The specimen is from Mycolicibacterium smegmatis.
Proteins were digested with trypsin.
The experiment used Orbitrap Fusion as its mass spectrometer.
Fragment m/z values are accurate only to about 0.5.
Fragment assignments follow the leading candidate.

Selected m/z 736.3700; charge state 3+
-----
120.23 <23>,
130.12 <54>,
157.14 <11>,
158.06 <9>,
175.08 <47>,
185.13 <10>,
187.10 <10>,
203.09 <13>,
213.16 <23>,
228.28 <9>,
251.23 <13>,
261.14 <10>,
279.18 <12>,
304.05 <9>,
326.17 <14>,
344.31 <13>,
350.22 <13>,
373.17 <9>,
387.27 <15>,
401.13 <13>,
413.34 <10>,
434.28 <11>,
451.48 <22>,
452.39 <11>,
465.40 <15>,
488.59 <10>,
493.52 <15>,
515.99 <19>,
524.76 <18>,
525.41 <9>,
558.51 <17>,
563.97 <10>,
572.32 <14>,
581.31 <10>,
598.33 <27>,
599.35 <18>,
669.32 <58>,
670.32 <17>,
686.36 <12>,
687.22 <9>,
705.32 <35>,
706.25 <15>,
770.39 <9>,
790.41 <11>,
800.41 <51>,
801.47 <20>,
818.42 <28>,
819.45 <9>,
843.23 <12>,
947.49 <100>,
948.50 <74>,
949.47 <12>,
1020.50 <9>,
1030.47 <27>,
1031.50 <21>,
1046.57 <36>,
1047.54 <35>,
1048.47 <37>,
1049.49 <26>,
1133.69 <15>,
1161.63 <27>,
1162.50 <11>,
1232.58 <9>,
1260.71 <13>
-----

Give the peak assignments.
y1 +R (175.08), y2 +E (304.05), y4 +FF (598.33), y5 +A (669.32), y6 +M (800.41), y8 +VF (1046.57), b2 +AD (187.10), b6 (705.32), b7 +I (818.42), b9 +ET (1048.47), b9 2+ (524.76), b10 +L (1161.63), b13 2+ +VFM (770.39), y1-H2O (157.14), y3-NH3 (434.28), b3-NH3 (326.17), b9-H2O 2+ (515.99), a7 (790.41), b10 2+ or y4-NH3 (581.31), y7 or b8 (947.49), y10 or b11 (1260.71), imm. F (120.23), y5 isotope (670.32), b6 isotope (706.25), y6 isotope (801.47), b7 isotope (819.45), b9 isotope (1049.49), b10 isotope (1162.50)

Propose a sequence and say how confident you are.
1. ADRFSQIETLVFMAFFER, probability 0.99

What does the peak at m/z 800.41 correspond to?
m/z: 800.41 | Ion: y6 | Description: the last 6 residues (MAFFER), charge 1+